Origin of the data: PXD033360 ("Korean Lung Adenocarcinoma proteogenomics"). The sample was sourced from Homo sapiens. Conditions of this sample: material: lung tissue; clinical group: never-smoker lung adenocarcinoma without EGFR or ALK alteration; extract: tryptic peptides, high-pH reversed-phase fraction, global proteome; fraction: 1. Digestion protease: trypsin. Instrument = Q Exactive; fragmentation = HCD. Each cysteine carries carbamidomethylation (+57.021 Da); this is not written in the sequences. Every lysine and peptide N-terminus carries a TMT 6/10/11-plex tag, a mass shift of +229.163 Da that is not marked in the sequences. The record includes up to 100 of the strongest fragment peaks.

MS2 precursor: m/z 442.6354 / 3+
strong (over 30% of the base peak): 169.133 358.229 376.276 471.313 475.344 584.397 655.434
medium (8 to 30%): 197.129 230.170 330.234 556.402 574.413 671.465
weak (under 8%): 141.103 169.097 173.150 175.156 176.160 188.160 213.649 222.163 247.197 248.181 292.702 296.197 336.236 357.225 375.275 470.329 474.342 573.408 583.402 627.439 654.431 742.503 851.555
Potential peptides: {"QILAPVVK": "possible", "QLLAPVVK": "possible"}
These differ only by I and L, which have the same mass.
Measured neutral mass: 1324.884 Da
Fragment annotation (best match): y1 376.276, y2 475.344, y3 574.413, y4 671.465, y4^2+ 336.236, y5 742.503, b1 358.229, b2 471.313, b3 584.397, b4 655.434, b6 851.555, a1 330.234, a3 556.402, a4 627.439, internal AP-CO 141.103, internal AP 169.097, internal PV-CO 169.133, internal PV 197.129, internal PVV 296.197, whole tag 230.170